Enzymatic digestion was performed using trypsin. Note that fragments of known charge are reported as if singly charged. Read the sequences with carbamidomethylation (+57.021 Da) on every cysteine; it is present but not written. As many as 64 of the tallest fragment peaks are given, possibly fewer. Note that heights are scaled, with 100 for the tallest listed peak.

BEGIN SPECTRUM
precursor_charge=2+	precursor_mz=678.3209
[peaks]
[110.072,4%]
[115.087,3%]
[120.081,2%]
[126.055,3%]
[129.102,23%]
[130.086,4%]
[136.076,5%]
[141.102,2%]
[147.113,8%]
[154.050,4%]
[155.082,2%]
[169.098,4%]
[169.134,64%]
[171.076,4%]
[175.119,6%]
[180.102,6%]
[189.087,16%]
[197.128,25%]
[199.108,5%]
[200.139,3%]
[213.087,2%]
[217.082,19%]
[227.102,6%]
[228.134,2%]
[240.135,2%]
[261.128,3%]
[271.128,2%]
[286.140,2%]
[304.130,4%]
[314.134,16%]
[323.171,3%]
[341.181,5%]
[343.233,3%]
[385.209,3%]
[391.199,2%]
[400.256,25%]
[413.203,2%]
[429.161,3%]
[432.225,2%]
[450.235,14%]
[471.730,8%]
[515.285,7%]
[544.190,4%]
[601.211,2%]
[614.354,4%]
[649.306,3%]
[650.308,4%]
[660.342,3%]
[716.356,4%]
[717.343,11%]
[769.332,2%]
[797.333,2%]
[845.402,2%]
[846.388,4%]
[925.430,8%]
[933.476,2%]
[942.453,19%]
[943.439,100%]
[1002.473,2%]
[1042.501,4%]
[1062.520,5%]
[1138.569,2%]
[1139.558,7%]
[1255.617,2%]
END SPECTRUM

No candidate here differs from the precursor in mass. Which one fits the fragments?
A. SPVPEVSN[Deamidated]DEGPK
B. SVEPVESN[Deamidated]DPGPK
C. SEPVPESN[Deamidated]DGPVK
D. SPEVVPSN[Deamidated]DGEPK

C = SEPVPESN[Deamidated]DGPVK.

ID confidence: highly likely, 95%
Explained peaks:
147.11 y1
343.23 y3
400.26 y4
515.29 y5
717.34 y7
846.39 y8
943.44 y9
1042.50 y10
1139.56 y11
217.08 b2
314.13 b3
413.20 b4
129.10 y1-H2O
130.09 y1-NH3
925.43 y9-H2O
189.09 a2
286.14 a3
385.21 a4
155.08 int GP
169.13 int PV-CO
197.13 int PV
199.11 int EP-CO
227.10 int EP
429.16 int PESN[Deamidated]
544.19 int PESN[Deamidated]D
601.21 int PESN[Deamidated]DG